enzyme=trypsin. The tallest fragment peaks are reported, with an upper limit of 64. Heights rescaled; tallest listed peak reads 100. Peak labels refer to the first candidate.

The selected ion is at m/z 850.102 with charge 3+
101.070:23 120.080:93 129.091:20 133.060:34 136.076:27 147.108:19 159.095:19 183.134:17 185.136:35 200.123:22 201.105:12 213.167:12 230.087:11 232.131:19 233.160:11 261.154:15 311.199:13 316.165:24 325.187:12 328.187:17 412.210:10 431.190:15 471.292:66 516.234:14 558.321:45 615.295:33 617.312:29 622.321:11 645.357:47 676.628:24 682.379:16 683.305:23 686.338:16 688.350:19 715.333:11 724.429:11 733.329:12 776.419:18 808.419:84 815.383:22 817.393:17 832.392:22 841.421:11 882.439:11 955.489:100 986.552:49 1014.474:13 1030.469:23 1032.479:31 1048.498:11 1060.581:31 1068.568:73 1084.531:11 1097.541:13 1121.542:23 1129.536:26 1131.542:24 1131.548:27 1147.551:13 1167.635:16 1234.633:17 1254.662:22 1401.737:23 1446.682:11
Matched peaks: no assignments
Candidates: not identified